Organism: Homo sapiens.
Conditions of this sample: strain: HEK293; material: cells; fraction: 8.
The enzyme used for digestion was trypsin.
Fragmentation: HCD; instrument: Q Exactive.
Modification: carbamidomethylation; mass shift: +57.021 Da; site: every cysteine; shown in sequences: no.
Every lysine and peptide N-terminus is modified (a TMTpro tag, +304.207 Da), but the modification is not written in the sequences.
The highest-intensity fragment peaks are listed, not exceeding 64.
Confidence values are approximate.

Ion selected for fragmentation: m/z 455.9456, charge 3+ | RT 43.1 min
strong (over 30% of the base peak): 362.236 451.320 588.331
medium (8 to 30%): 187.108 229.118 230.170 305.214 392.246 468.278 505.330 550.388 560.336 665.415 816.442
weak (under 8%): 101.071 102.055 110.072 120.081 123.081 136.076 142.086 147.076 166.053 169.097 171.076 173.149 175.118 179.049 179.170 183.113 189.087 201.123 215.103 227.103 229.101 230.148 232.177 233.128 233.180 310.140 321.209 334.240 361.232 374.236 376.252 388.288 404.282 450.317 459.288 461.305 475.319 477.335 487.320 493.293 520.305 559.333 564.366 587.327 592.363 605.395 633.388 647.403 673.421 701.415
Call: GPEIDVK
Chance of being right: 50%
Competing matches: GPELDVK, probability 50%
Fragment assignments for the first candidate: 451.32 = y1; 588.33 = b3; 362.24 = b1; 560.34 = a3; 816.44 = b5; 550.39 = y2; 305.21 = tag ion; 187.11 = internal-DV-CO; 665.42 = y3; 229.12 = internal-ID; 701.42 = b4; 215.10 = internal-DV; 227.10 = internal-PE; 334.24 = a1; 201.12 = internal-ID-CO; 673.42 = a4; 647.40 = y3-H2O; 102.06 = imm(E); 459.29 = b2